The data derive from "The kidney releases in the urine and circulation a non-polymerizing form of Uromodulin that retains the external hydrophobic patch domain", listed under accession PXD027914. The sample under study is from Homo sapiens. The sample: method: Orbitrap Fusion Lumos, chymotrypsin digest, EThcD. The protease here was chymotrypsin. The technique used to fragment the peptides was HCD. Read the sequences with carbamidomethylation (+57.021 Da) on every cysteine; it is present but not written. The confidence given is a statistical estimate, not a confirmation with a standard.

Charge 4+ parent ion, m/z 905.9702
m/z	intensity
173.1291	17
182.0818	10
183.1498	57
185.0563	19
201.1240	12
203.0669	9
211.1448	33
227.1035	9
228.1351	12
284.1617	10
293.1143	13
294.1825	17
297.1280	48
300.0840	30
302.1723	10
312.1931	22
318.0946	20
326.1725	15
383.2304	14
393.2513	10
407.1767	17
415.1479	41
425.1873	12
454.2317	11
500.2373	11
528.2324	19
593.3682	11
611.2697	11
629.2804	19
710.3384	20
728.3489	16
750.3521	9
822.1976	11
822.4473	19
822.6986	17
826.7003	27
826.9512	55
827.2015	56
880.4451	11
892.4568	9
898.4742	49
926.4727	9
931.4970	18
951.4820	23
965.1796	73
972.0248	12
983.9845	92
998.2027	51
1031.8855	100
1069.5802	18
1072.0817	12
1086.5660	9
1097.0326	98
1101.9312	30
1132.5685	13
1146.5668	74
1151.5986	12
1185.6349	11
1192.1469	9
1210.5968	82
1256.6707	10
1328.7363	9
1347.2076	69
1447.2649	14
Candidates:
1. DSDPITVTVPVEVSRKNPKFMETVAEKALQEY (90%)
Chemical formula: C160H258N40O53S | Monoisotopic mass: 3619.8444 Da | Mass error: +2.0 ppm | Share of listed intensity explained: 62% | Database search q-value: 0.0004 | Precursor neutral mass: 3619.852 Da
Fragment assignments:
173.1291	17	TV-CO internal
182.0818	10	y1
183.1498	57	PI-CO internal
185.0563	19	b2-H2O
201.1240	12	TV internal
203.0669	9	b2
211.1448	33	PI internal
227.1035	9	?
228.1351	12	?
284.1617	10	TVT-H2O internal
293.1143	13	y2-H2O
294.1825	17	PIT-H2O internal
297.1280	48	?
300.0840	30	b3-H2O
302.1723	10	TVT internal
312.1931	22	PIT internal
318.0946	20	b3
326.1725	15	DPI internal
383.2304	14	?
393.2513	10	?
407.1767	17	?
415.1479	41	b4
425.1873	12	?
454.2317	11	?
500.2373	11	a5
528.2324	19	b5
593.3682	11	?
611.2697	11	b6-H2O
629.2804	19	b6
710.3384	20	b7-H2O
728.3489	16	b7
750.3521	9	?
822.1976	11	?
822.4473	19	?
822.6986	17	?
826.7003	27	y29++++
826.9512	55	y29++++ isotope
827.2015	56	y29++++ 2nd isotope
880.4451	11	y7
892.4568	9	y15++
898.4742	49	y23+++
926.4727	9	?
931.4970	18	y24+++
951.4820	23	y8
965.1796	73	y25+++
972.0248	12	?
983.9845	92	?
998.2027	51	y26+++
1031.8855	100	y27+++
1069.5802	18	y28+++
1072.0817	12	?
1086.5660	9	?
1097.0326	98	?
1101.9312	30	y29+++
1132.5685	13	?
1146.5668	74	?
1151.5986	12	y10
1185.6349	11	?
1192.1469	9	?
1210.5968	82	?
1256.6707	10	?
1328.7363	9	?
1347.2076	69	y23++
1447.2649	14	y25++